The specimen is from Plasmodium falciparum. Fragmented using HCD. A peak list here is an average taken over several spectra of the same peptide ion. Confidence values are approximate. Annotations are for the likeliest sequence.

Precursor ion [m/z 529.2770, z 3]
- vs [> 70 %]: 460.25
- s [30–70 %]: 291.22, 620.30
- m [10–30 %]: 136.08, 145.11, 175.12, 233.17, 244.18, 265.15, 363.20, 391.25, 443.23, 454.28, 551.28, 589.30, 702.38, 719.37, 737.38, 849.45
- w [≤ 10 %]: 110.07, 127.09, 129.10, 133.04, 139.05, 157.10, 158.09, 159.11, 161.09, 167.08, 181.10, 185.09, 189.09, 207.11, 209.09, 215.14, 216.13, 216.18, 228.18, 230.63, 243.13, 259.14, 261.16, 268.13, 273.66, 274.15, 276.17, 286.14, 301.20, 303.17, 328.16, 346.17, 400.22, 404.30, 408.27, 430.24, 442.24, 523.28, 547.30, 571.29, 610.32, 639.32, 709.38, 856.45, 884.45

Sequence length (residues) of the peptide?
Residues: 12.

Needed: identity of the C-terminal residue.
Arginine (R).

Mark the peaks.
y1 +R at 175.12, y2 +T at 276.17, y3 +S at 363.20, y4 +P at 460.25, y4++ at 230.63, y5 +E at 589.30, y6 +L at 702.38, y7 +F at 849.45, b1 +[iTRAQ4plex]-V at 244.18, b2 +F at 391.25, b3 +C[Carbamidomethyl] at 551.28, b5 +SV at 737.38, b6 +F at 884.45, y1-NH3 at 158.09, y2-NH3 at 259.14, y3-NH3 at 346.17, y4-H2O at 442.24, y4-NH3 at 443.23, y5-H2O at 571.29, b4-H2O at 620.30, b5-H2O at 719.37, a1 at 216.18, a5 at 709.38, a6 at 856.45, PS-CO internal at 157.10, ST-CO internal at 161.09, PS-H2O internal at 167.08, PS internal at 185.09, ST internal at 189.09, LE-CO internal at 215.14, FL-CO internal at 233.17, LE internal at 243.13, FL internal at 261.16, PST-H2O internal at 268.13, PST internal at 286.14, immonium C(cam) at 133.04, whole tag at 145.11

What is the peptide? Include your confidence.
[iTRAQ4plex]-VFC[Carbamidomethyl]SVFLEPSTR 99%

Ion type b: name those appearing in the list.
b1, b2, b3, b5 and b6.